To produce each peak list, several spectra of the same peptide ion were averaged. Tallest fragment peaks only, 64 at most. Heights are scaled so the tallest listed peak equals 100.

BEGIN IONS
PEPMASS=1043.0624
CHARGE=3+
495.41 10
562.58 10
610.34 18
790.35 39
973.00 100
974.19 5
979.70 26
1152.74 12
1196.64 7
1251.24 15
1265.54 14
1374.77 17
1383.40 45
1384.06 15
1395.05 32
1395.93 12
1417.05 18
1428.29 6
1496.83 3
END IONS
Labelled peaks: 1374.77: y22^2 | 495.41: b4 | 610.34: b5 +D | 1395.05: b23^2 | 1383.40: y23-H3PO4^2 | 1428.29: b24-H3PO4^2 | 790.35: y13-H3PO4^2 or b13^2
Peptide call: (me2)-VHDDDEDVSS(ph)EDENETHNS(ph)NAVYYK(me2) (prob. 10%); alternatively (me2)-VHDDDEDVS(ph)SEDENETHNS(ph)NAVYYK(me2) (prob. 10%); alternatively (me2)-VHDDDEDVS(ph)S(ph)EDENETHNSNAVYYK(me2) (prob. 10%); alternatively (me2)-VHDDDEDVSS(ph)EDENET(ph)HNSNAVYYK(me2) (prob. 5%); alternatively anything else (prob. 65%)
The peaks do not settle the modification site.

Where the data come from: Sampled organism(s): Arabidopsis thaliana. Peptide fragmentation: CID. Fragment masses are of low resolution, good to about 0.5 m/z.